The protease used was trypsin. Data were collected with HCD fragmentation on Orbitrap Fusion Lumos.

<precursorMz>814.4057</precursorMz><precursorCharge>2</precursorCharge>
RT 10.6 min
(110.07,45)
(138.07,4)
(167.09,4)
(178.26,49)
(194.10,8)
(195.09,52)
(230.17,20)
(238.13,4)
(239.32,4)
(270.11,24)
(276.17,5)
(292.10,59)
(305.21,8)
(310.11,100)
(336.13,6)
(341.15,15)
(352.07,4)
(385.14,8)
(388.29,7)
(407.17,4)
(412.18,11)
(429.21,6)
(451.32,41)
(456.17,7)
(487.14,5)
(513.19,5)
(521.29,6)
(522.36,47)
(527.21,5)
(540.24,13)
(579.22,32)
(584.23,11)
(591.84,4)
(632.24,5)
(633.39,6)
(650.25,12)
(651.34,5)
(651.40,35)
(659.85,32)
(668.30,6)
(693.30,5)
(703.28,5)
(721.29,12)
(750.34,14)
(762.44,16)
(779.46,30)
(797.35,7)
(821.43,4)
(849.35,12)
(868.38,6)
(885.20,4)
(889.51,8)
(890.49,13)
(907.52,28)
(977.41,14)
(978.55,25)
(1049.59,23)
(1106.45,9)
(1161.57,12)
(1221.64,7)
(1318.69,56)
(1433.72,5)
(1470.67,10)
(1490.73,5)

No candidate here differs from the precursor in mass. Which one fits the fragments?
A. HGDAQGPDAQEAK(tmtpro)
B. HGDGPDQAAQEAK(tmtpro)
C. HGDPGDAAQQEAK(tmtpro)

Candidate C, HGDPGDAAQQEAK(tmtpro). The b and y ions that match come to 13 for A, 15 for B and 21 for C.

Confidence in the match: 0.99
Explained peaks:
| m/z | ion |
|---|---|
| 110.07 | imm. H |
| 167.09 | a2 |
| 195.09 | b2 |
| 270.11 | int. GDP |
| 292.10 | b3-H2O |
| 305.21 | intact tag |
| 310.11 | b3 |
| 341.15 | int. PGDA |
| 385.14 | int. DPGD |
| 407.17 | b4 |
| 412.18 | int. PGDAA |
| 451.32 | y1 |
| 522.36 | y2 |
| 540.24 | int. PGDAAQ |
| 579.22 | b6 |
| 632.24 | b7-H2O |
| 633.39 | y3-H2O |
| 650.25 | b7 |
| 651.34 | y10-NH3²⁺ |
| 651.40 | y3 |
| 659.85 | y10²⁺ |
| 693.30 | a8 |
| 703.28 | b8-H2O |
| 721.29 | b8 |
| 762.44 | y4-NH3 |
| 779.46 | y4 |
| 849.35 | b9 |
| 889.51 | y5-H2O |
| 890.49 | y5-NH3 |
| 907.52 | y5 |
| 977.41 | b10 |
| 978.55 | y6 |
| 1049.59 | y7 |
| 1106.45 | b11 |
| 1221.64 | y9 |
| 1318.69 | y10 |
| 1433.72 | y11 |
| 1490.73 | y12 |